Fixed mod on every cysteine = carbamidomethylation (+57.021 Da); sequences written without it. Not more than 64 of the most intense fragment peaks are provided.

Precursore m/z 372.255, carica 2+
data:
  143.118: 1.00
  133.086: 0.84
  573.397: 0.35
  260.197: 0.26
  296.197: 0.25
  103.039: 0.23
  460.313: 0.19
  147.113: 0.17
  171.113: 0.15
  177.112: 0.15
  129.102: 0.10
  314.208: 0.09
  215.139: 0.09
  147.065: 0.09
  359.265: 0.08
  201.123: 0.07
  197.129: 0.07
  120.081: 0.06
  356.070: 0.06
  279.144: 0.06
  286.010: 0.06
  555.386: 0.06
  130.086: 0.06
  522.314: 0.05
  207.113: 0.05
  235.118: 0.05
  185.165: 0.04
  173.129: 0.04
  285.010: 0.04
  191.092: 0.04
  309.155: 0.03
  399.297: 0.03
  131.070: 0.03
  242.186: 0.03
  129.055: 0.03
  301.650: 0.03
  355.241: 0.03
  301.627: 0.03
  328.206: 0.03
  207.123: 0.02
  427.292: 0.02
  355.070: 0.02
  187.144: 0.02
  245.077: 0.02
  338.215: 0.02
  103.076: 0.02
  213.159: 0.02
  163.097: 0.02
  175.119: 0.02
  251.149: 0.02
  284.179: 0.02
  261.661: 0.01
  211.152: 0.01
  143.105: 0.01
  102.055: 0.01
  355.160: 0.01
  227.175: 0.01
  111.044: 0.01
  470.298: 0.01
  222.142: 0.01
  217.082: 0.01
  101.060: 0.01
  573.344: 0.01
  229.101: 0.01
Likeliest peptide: GILTVIK 99%
Mods: none
Elemental formula: C35H66N8O9
Matched intensity: 57%
Cleavages seen: 5 of 6
Marked peaks:
129.102 y1-H2O
130.086 y1-NH3
143.118 a2
147.113 y1
171.113 b2
173.129 int TV-CO
185.165 int VI-CO
187.144 int LT-CO
197.129 int LT-H2O
201.123 int TV
213.159 int VI
215.139 int LT
227.175 int IL
242.186 y2-H2O
260.197 y2
296.197 int LTV-H2O
314.208 int LTV
359.265 y3
427.292 int ILTV
460.313 y4
555.386 y5-H2O
573.397 y5

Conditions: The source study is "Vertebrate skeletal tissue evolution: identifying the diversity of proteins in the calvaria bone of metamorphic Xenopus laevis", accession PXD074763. The analysed material came from Xenopus laevis. Recorded for this sample: material: calvaria bone (frontoparietal); time: stage NF60 (metamorphic tadpole). Digestion: trypsin. The instrument in this experiment was Q Exactive HF-X; ions were fragmented by HCD.